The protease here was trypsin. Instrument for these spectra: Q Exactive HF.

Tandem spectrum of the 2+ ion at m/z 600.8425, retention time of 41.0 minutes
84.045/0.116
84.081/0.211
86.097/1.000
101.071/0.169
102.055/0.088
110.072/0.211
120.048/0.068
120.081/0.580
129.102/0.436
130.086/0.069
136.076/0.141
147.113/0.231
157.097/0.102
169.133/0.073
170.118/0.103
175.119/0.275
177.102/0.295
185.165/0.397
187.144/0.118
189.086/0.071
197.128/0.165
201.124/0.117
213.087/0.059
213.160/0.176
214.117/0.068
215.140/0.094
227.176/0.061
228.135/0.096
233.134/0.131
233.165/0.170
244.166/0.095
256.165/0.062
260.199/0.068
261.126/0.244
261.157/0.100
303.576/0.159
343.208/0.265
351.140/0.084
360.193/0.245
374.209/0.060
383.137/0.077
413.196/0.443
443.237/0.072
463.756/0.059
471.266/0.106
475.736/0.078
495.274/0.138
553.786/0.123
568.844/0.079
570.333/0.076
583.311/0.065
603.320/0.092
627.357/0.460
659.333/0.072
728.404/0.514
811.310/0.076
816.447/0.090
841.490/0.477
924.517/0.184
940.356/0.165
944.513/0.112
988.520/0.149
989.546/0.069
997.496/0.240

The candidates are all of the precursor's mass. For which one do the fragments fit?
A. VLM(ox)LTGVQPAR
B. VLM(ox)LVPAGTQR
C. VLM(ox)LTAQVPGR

Answer A: VLM(ox)LTGVQPAR. Count the b and y ions that match: 10 for A, 6 for B and 7 for C.

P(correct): 99%
Assigned peaks: 86.10 imm L/I, 728.40 y7, 841.49 y8, 627.36 y6, 185.17 a2, 175.12 y1, 343.21 y3, 360.19 b3, 213.16 b2, 101.07 imm Q, 988.52 y9, 84.05 imm Q-17, 471.27 y4, 568.84 prec-64^2, 570.33 y5, 374.21 internal LM(ox)L